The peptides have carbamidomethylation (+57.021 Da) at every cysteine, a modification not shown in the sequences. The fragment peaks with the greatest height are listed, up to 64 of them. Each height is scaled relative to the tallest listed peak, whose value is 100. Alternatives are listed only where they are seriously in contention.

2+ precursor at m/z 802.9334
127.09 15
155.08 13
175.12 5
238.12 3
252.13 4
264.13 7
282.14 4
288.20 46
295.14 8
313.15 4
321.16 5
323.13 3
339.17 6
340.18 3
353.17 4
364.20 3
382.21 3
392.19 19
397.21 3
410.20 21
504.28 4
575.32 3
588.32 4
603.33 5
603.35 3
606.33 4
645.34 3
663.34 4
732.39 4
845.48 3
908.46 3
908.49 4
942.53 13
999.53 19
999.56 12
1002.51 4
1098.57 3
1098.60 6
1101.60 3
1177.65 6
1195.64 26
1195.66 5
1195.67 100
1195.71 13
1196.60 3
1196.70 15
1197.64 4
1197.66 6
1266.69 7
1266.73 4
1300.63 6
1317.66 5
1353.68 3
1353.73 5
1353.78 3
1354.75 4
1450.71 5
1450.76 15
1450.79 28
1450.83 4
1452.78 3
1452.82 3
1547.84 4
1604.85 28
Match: GPPSAPVGPLEVTDIR (confidence 0.99)
Modified residues: none
Elemental formula: C71H117N19O23
Cleavages seen: 14 of 15
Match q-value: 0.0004
Order taken from the database: T13-D14
Interpreted peaks: a(2) 127.09; b(2) 155.08; y(1) 175.12; b(3) 252.13; int PPS-H2O 264.13; int PPS 282.14; y(2) 288.20; b(4)-H2O 321.16; b(4) 339.17; a(5) 382.21; b(5)-H2O 392.19; int GPLE 397.21; b(5) 410.20; y(4) 504.28; b(7)-H2O 588.32; y(5) 603.35; b(7) 606.33; b(8)-H2O 645.34; b(8) 663.34; y(6) 732.39; y(7) 845.48; y(8) 942.53; y(9) 999.56; b(11) 1002.51; y(10) 1098.60; b(12) 1101.60; y(11)-H2O 1177.65; y(11) 1195.67; y(12) 1266.69; b(14) 1317.66; y(13) 1353.73; y(14) 1450.79; y(15) 1547.84

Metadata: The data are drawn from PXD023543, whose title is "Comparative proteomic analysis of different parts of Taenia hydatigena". The sample originates from Taenia hydatigena. Peptides were generated by digestion with trypsin. What were the spectra measured on? TripleTOF 5600.